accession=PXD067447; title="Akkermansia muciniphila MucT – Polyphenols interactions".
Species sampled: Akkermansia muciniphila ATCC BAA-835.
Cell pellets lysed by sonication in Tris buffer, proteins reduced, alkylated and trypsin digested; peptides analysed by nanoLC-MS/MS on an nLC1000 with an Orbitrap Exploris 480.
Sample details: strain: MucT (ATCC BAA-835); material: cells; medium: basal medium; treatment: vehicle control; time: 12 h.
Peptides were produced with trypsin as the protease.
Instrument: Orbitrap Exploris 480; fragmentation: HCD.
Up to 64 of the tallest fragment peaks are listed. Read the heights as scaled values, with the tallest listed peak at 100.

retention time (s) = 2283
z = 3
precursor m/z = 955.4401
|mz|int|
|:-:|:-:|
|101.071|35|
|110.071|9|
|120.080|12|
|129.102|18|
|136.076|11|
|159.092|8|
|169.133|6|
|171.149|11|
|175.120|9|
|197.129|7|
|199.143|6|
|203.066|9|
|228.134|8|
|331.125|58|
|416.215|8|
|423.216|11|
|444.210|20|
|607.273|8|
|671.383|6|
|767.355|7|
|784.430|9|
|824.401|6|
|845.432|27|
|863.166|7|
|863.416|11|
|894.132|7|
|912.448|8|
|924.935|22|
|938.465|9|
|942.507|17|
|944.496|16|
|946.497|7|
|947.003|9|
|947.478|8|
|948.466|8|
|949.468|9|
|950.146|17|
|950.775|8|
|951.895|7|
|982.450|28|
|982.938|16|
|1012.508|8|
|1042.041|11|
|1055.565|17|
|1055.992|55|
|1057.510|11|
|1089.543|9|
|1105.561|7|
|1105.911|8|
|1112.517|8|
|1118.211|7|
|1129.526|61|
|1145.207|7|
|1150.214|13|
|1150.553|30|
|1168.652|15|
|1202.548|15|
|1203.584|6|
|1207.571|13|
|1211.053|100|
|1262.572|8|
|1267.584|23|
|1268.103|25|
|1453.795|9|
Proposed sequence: SDQIYFFDTTLRDGEQCPGASMNLR
Confidence in the match: fairly confident
Other possibilities: none
Modifications: none | Molecular formula: C122H186N34O42S2 | Mass error: +2.8 ppm | Intensity explained: 54% | Backbone bonds with an ion: 11 of 24 | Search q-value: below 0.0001 | Organism: Akkermansia muciniphila | Measured neutral mass: 2863.298 Da
Assignments: [(101.071, "immonium Q"), (120.080, "immonium F"), (136.076, "immonium Y"), (175.120, "y1"), (203.066, "b2"), (228.134, "internal NL"), (331.125, "b3"), (416.215, "a4"), (423.216, "y8 2+"), (444.210, "b4"), (607.273, "b5"), (767.355, "y14 2+"), (845.432, "y8"), (924.935, "y17 2+"), (982.450, "y18 2+"), (1055.992, "y19 2+"), (1129.526, "y20 2+"), (1202.548, "y21-NH3 2+"), (1211.053, "y21 2+"), (1262.572, "y12"), (1267.584, "y22 2+")]